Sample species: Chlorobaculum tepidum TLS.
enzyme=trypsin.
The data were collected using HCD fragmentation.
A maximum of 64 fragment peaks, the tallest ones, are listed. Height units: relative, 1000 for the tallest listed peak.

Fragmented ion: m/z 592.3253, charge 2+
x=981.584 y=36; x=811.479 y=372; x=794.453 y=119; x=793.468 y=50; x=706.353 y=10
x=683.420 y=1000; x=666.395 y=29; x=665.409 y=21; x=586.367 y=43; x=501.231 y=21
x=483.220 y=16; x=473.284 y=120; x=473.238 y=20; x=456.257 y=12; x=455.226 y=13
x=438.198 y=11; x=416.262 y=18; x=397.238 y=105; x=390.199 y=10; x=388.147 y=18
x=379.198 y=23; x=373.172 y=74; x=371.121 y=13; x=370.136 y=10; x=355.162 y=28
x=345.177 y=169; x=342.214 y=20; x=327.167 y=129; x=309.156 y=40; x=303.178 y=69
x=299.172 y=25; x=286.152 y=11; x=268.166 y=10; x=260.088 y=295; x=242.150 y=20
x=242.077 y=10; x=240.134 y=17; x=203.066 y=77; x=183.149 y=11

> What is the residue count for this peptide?
12 residues.

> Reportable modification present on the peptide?
None to report.

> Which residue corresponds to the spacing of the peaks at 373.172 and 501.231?
The gap is 128.059, which matches glutamine (Q), residue mass 128.059.

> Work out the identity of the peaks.
303.178 is y3 +GAR, 416.262 is y4 +L, 473.284 is y5 +G, 586.367 is y6 +I, 683.420 is y7 +P, 342.214 is y7++, 811.479 is y8 +Q, 981.584 is y10 +GI, 203.066 is b2 +SD, 260.088 is b3 +G, 373.172 is b4 +I, 501.231 is b5 +Q, 286.152 is y3-NH3, 456.257 is y5-NH3, 666.395 is y7-NH3, 794.453 is y8-NH3, 242.077 is b3-H2O, 355.162 is b4-H2O, 483.220 is b5-H2O, 345.177 is a4, 473.238 is a5, 242.150 is int IQ, 268.166 is int PIG, 299.172 is int GIQ

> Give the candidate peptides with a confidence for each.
{"SDGIQPIGLGAR": "99%"}